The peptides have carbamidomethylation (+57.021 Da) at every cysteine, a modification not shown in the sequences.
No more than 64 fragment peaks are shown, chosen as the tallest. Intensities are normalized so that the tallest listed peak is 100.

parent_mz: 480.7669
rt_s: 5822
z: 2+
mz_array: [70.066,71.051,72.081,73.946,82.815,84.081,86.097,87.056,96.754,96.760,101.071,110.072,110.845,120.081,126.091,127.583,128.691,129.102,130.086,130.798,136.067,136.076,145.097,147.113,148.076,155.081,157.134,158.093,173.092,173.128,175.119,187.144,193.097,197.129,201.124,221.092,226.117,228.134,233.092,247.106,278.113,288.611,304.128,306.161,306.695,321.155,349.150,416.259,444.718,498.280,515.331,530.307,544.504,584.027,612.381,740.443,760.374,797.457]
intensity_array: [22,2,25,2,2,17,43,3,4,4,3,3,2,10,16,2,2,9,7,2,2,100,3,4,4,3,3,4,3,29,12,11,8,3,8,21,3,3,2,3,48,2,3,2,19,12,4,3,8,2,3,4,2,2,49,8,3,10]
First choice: YGGAPVQIR
Chance of being right: 0.99
Lower-ranked matches: nothing close
Formula: C43H69N13O12; Precursor mass error: +0.4 ppm; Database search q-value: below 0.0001; From protein: HP domain-containing protein (TRIADDRAFT_54421, B3RRZ6); Location: 487-495; Order not shown by the fragments: Q7-I8
Assignments: 70.066 immonium P, 72.081 immonium V, 86.097 immonium L/I, 101.071 immonium Q, 136.076 immonium Y, 158.093 y1-NH3+, 175.119 y1+, 193.097 a2+, 197.129 internal-PV, 221.092 b2+, 226.117 internal-GAP, 228.134 internal-VQ, 278.113 b3+, 306.695 y5++, 321.155 a4+, 349.150 b4+, 416.259 y3+, 515.331 y4+, 612.381 y5+, 740.443 y7+, 797.457 y8+

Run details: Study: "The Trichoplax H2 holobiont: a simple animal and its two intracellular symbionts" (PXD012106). This sample is of Trichoplax sp. H2 origin. Experimental condition: material: whole animals. The peptides come from proteins digested with trypsin. The spectra come from Q Exactive, and fragmentation was by HCD.